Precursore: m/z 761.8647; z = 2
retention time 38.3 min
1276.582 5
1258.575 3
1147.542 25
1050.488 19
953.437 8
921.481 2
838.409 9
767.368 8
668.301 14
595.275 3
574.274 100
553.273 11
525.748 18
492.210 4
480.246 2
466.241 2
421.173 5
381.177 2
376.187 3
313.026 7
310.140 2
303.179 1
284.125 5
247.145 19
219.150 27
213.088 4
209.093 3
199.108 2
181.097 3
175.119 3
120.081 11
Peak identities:
175.12: y1 +R
303.18: y2 +Q
466.24: y3 +Y
553.27: y4 +S
668.30: y5 +D
767.37: y6 +V
838.41: y7 +A
953.44: y8 +D
1050.49: y9 +P
525.75: y9++
1147.54: y10 +P
574.27: y10++
1276.58: y11 +E
247.15: b2 +FV
376.19: b3 +E
1258.58: y11-H2O
219.15: a2
213.09: int(PD)
284.13: int(PDA)
310.14: int(PPD)
381.18: int(PPDA)
480.25: int(PPDAV)
595.28: int(PPDAVD)
120.08: imm. F
Best match: FVEPPDAVDSYQR (0.99)
Modifications: none
Error: +3.2 ppm
Cleavages seen: 11 of 12
From protein: Transcriptional enhancer factor TEF-4 (TEAD2, Q15562)
Protein's organism: Homo sapiens

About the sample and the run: The specimen is from Homo sapiens. Fragmentation used: HCD.